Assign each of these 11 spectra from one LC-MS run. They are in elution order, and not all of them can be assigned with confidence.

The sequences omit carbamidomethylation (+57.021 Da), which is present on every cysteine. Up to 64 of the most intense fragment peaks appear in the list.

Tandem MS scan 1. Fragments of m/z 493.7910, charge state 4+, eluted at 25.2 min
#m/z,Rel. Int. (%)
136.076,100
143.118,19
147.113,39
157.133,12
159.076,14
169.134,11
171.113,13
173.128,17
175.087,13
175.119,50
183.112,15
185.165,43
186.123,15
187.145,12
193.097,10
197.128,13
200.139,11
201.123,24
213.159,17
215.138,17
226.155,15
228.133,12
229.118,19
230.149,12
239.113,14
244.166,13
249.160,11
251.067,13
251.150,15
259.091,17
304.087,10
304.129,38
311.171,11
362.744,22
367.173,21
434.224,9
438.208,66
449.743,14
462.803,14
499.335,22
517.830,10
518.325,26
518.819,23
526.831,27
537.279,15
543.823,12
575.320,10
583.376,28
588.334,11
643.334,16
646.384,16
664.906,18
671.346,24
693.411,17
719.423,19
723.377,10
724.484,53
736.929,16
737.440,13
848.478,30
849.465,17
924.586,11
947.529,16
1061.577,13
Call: IVGTQSGYIQSLPKPVKR isolated at M+1, probability 99%
Modifications: none
Stretches of unproven order: I1-V2, G3-Q5, S11-L12, P13-K14, P15-K17
Peak assignments: Imm-Y (136.076), y_6+ (724.484), y_1+ (175.119), a_2+ (185.165), y_10++ (583.376), y_9++ (526.831), y_6++ (362.744), y_4+ (499.335), y_11++ (664.906), y_12++ (693.411), b_2+ (213.159), y_13++ (736.929), b_7+ (643.334), y_8++ (462.803), y_9-H2O++ (517.830)

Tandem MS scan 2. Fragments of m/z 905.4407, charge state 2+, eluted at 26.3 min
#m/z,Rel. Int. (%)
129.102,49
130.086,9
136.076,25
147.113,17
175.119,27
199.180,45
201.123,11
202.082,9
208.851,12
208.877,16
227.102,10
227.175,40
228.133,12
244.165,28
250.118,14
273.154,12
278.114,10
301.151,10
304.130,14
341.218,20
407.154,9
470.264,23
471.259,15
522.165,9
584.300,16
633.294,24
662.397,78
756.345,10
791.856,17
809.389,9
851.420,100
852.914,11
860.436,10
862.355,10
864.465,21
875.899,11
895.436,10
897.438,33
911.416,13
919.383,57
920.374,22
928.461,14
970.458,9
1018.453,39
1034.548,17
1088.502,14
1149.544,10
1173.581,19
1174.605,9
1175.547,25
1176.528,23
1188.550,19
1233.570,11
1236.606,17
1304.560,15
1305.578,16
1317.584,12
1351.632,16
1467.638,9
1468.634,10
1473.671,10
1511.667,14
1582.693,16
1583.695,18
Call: LLNYESCSGSINPEPK isolated at M+2, probability 90%
Modifications: only the fixed ones
Stretches of unproven order: Y4-E5, C7-I11, P13-E14
Peak assignments: y_1-H2O+ (129.102), a_2+ (199.180), b_2+ (227.175), y_2+ (244.165), Imm-Y (136.076), y_11+ (1175.547), y_4+ (470.264), b_3+ (341.218), y_1+ (147.113), y_5+ (584.300), y_10+ (1088.502), y_13+ isotope (1468.634), y_13+ (1467.638), int NYE (407.154), y_1-NH3+ (130.086)

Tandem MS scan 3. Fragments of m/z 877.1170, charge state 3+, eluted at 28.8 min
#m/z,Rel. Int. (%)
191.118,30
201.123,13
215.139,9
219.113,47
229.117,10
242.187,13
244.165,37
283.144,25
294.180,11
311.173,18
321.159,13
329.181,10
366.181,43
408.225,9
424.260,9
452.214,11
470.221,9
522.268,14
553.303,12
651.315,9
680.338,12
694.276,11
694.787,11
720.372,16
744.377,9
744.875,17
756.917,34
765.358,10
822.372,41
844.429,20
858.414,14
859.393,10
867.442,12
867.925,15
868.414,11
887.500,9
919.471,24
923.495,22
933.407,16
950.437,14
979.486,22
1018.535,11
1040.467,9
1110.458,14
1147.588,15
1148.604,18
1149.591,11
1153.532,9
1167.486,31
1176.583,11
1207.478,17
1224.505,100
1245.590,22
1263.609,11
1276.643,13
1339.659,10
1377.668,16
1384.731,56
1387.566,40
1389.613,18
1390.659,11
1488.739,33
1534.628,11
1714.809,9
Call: GAVTIEVPDASVPDQPQPPNKQDPK isolated at M+2, probability 90%
Modifications: none
Stretches of unproven order: G1-T4, I5-V7, P8-V12, P13-Q15, P16-Q17, P18-D23, P24-K25
Peak assignments: y_2+ (244.165), y_13+ (1488.739), y_8+ (923.495), y_18++ (979.486), b_4-H2O+ (311.173), y_10+ (1148.604), y_13++ (744.875), b_6-H2O+ (553.303), b_4+ (329.181), b_5-H2O+ (424.260), y_4-NH3+ (470.221)

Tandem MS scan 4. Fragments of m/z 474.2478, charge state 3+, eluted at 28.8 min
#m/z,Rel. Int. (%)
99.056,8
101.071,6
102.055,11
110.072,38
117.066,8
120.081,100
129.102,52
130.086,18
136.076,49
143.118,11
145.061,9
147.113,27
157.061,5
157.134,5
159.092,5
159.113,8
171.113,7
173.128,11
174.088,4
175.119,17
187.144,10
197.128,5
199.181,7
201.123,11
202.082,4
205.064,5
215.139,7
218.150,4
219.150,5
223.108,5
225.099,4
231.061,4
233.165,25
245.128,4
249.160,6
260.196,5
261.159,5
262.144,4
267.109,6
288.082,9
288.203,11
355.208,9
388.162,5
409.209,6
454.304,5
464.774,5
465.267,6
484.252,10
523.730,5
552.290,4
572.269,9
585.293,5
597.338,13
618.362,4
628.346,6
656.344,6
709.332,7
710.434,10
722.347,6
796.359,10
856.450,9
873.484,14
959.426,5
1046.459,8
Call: LGM(+15.99)FVDISHVSAK isolated at M+1, probability 70%
Peak assignments: Imm-F (120.081), y_1-H2O+ (129.102), Imm-H (110.072), y_1+ (147.113), y_1-NH3+ (130.086), y_2-NH3+ (201.123), a_2+ (143.118), y_8+ (856.450), b_2+ (171.113), y_6+ (628.346), y_2+ (218.150)

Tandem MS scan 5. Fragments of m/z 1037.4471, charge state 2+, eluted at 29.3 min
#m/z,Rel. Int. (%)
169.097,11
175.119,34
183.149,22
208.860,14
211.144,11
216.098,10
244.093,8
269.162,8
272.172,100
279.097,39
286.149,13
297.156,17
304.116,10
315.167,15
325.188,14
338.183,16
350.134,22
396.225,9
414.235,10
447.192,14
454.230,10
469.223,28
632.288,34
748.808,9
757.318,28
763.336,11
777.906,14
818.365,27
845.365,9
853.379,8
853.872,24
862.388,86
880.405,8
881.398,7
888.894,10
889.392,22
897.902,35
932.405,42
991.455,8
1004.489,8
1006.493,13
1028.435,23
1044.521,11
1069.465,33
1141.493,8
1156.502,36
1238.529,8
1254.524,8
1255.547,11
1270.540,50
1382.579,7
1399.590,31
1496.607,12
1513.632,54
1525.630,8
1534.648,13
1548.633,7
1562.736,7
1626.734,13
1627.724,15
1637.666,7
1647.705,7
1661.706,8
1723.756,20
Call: YDAPINENSHNWYMYR isolated at M+1, probability 99%
Modifications: none
Stretches of unproven order: Y1-D2
Peak assignments: y_13++ (862.388), y_11+ (1513.632), y_9+ (1270.540), y_6+ (932.405), b_2+ (279.097), y_8+ (1156.502), y_14++ (897.902), y_1+ (175.119), y_4+ (632.288), y_7+ (1069.465), y_10+ (1399.590), y_3+ (469.223), y_11++ (757.318), y_5+ (818.365), y_13-NH3++ (853.872), prec-NH3++ (1028.435), y_14-NH3++ (889.392), b_3+ (350.134), int PI-CO (183.149), y_13+ (1723.756), y_2+ (338.183), int PIN (325.188), b_4+ (447.192), y_11-NH3+ (1496.607), b_11+ (1255.547), int PI (211.144), int AP (169.097), int NE-CO (216.098), int PINE (454.230), y_14-H2O++ (888.894), int APIN (396.225), y_11-NH3++ (748.808), y_13-H2O++ (853.379), b_10+ (1141.493), int NE (244.093)

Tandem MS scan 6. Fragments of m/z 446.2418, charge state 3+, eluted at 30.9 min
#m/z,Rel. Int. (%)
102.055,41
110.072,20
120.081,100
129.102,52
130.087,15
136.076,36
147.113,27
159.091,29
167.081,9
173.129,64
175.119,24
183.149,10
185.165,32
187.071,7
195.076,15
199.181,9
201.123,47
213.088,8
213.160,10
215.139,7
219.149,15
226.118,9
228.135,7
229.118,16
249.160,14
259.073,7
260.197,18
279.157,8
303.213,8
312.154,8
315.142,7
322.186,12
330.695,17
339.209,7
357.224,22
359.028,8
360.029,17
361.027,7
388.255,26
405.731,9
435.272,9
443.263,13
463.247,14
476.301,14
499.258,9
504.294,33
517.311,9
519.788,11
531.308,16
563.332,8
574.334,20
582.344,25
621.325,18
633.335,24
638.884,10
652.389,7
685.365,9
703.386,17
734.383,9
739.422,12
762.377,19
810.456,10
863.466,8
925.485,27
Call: RVTFEEWGALK isolated at M+1, probability 99%
Modifications: none
Stretches of unproven order: R1-T3, G8-A9
Peak assignments: b_2-NH3++ (120.081), y_1-H2O+ (129.102), Imm-E (102.055), b_4+ (504.294), Imm-W (159.091), y_1+ (147.113), y_4+ (388.255), b_5+ (633.335), b_3+ (357.224), y_5+ (574.334), b_6+ (762.377), y_2+ (260.197), y_1-NH3+ (130.087), a_4+ (476.301), a_6+ (734.383), y_6-H2O+ (685.365), y_5-NH3++ (279.157)

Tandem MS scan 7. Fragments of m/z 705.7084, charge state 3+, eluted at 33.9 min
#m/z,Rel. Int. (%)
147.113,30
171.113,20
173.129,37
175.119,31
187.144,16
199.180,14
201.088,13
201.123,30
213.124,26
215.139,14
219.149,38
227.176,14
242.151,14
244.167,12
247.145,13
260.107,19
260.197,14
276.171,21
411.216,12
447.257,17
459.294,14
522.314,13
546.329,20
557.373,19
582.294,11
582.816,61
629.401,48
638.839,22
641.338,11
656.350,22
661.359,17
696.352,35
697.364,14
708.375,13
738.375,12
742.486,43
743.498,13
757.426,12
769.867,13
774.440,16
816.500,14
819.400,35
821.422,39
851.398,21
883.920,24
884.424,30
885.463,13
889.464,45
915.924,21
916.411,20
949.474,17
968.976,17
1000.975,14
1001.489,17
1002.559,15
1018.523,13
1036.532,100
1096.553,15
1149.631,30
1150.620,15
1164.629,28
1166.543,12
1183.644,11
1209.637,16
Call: NKGNVQDQGCGTILGLAQLK isolated at M+1, probability 90%
Modifications: only the fixed ones
Stretches of unproven order: N1-Q6, D7-Q8, G9-I13, G15-L16, A17-Q18
Peak assignments: y_6+ (629.401), y_7+ (742.486), y_1+ (147.113), b_8+ (884.424), y_2+ (260.197), y_4+ (459.294), b_6+ (641.338)

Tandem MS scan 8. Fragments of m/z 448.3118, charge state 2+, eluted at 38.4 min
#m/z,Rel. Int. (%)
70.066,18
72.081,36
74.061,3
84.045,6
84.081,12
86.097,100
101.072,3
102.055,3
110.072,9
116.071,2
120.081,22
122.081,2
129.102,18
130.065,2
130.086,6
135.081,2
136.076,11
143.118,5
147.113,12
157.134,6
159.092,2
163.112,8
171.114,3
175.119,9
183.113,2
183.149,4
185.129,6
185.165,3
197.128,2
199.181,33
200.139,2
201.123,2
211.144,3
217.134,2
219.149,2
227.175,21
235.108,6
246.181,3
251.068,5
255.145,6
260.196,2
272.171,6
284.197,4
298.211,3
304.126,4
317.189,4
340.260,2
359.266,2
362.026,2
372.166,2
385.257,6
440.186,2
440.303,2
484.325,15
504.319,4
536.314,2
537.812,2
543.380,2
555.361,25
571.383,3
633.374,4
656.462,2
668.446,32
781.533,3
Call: LLLAVIPR isolated at M+1, probability 99%
Modifications: none
Stretches of unproven order: none
Peak assignments: Imm-L/I (86.097), Imm-V (72.081), a_2+ (199.181), y_6+ (668.446), y_5+ (555.361), b_2+ (227.175), Imm-P (70.066), y_4+ (484.325), y_1+ (175.119), int LA (185.129), y_2-NH3+ (255.145), y_2+ (272.171), y_3+ (385.257), int LA-CO (157.134), int AV-CO (143.118), int IP-CO (183.149), int LAV (284.197), int AV (171.114), y_7+ (781.533), int IP (211.144), int LLA (298.211), b_3+ (340.260)

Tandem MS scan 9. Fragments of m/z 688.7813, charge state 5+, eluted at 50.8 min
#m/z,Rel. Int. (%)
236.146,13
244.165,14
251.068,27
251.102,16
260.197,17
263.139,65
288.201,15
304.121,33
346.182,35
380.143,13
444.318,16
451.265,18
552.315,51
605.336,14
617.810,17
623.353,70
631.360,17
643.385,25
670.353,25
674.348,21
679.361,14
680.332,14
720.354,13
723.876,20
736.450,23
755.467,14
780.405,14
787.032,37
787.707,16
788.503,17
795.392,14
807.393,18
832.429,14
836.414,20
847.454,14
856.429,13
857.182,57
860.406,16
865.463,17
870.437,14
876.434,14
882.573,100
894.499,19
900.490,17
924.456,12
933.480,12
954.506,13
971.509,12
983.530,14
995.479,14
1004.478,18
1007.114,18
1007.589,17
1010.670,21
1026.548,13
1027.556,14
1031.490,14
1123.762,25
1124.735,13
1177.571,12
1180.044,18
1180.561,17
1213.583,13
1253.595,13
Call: VYVESYEPDESKHLLDAQIVLKPLLDIALK isolated at M+1, probability 90%
Modifications: none
Stretches of unproven order: V1-Y2, E4-E7, P8-K12, H13-V20, P23-D26, I27-A28, L29-K30
Peak assignments: y_8+ (882.573), b_2+ (263.139), y_23+++ (857.182), y_10+ (1123.762), y_9+ (1010.670), y_18++ (1007.114), y_2+ (260.197), y_4+ (444.318), int ESY (380.143), y_27+++ (1026.548)

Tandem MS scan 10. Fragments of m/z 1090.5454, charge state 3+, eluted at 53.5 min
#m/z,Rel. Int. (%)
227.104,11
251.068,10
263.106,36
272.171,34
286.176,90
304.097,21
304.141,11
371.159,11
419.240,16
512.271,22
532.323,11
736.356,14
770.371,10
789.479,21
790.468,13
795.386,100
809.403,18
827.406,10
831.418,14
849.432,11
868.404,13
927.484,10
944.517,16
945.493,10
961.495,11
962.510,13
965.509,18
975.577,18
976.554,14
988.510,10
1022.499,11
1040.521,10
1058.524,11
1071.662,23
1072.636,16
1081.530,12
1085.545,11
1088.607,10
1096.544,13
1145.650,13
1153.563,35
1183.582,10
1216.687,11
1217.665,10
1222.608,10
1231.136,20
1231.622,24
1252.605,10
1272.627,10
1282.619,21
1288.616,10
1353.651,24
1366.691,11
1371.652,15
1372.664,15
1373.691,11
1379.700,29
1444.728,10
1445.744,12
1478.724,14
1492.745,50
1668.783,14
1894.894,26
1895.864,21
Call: FTLSATDLLKPDCVLELAEGMRPAEPEPAV, probability 90%
Modifications: only the fixed ones
Stretches of unproven order: F1-D7, K10-L17, P23-E25, P26-E27, P28-V30
Peak assignments: y_3+ (286.176), b_27++ (1492.745), y_11+ (1153.563), b_25++ (1379.700), y_13+ (1353.651), y_5+ (512.271), y_12+ (1282.619), b_22++ (1231.136), y_8+ (809.403), y_9+ (965.509), b_9-H2O+ (944.517), b_7+ (736.356), b_8-H2O+ (831.418), b_9+ (962.510), y_10+ (1096.544), y_27-H2O++ (1445.744), y_20-H2O++ (1081.530), y_25-H2O++ (1366.691), b_8+ (849.432), b_13-H2O+ (1444.728), b_22-NH3++ (1222.608)

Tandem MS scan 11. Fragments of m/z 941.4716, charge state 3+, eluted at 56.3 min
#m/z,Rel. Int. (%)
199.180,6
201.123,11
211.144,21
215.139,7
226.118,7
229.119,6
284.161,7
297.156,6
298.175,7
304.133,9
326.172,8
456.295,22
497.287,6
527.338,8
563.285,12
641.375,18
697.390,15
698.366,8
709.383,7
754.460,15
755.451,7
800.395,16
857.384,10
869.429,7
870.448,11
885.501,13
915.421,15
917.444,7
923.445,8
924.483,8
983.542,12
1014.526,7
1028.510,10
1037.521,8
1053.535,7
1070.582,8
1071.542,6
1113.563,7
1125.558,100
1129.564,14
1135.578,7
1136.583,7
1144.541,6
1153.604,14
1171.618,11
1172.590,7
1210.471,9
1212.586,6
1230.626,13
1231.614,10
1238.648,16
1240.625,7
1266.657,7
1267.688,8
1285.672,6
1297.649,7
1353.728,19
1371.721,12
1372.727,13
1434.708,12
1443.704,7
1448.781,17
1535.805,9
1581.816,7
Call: EVAPQALALCDAFGFTDEMLNAPIAR isolated at M+2, probability 90%
Modifications: only the fixed ones
Stretches of unproven order: E1-V2, A3-P4, Q5-L7, A8-C10, D11-F13, P23-R26
Peak assignments: y_4+ (456.295), y_6+ (641.375), y_7+ (754.460), y_10+ (1129.564), y_8+ (885.501), y_11+ (1230.626), y_13+ (1434.708), a_2+ (201.123), y_5+ (527.338), b_7+ (709.383), b_10+ (1053.535), y_9+ (1014.526), b_14+ (1443.704), b_2+ (229.119), int APQ (297.156), y_22++ (1212.586)

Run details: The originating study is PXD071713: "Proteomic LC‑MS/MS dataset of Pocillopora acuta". The sample was taken from Pocillopora acuta. Conditions of this sample: material: whole larvae (pool of 10); time: stage 4 settler. Protease for the digest: trypsin. Acquisition details: instrument Q Exactive HF, fragmentation HCD.